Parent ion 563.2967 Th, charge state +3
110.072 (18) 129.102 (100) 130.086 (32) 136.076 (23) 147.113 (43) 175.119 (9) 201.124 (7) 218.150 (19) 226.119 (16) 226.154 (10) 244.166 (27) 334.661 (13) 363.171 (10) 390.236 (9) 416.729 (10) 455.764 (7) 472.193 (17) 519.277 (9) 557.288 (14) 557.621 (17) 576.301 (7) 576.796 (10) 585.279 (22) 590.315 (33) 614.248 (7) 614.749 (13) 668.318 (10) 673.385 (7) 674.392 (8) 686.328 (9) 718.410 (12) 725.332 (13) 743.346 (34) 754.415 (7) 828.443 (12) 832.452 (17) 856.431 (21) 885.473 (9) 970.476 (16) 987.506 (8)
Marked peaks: {"imm(H)": 110.07, "y1-H2O": 129.10, "y1-NH3": 130.09, "imm(Y)": 136.08, "y1": 147.11, "y2-NH3": 201.12, "y2": 218.15, "b6-H2O^2": 334.66, "b7-H2O^2": 363.17, "y4": 390.24, "y8^2": 416.73, "b4": 472.19, "y5": 519.28, "precursor-H2O^3": 557.29, "precursor-NH3^3": 557.62, "b11-H2O^2": 576.30, "b11-NH3^2": 576.80, "b5": 585.28, "y6": 590.32, "b6-H2O": 668.32, "b6": 686.33, "y7": 718.41, "b7-H2O": 725.33, "b7": 743.35, "a8": 828.44, "y8": 832.45, "b8": 856.43, "b9": 970.48}
Possible sequences:
#1 (+57.02)-HYGGLTGLNKAETAAK	0.60
#2 H(+57.02)YGGLTGLNKAETAAK	0.10
#3 another sequence or form	0.30
The site of the modification is ambiguous.
Measured neutral mass: 1686.868 Da

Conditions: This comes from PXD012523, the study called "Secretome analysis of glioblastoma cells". organism=Homo sapiens. Sample conditions: strain: LN308 glioblastoma cell line; material: conditioned medium (secretome); medium: serum-free DMEM; extract: ethanol-precipitated proteins, tryptic digest. Digested with trypsin. Fragmentation: HCD; instrument: Q Exactive.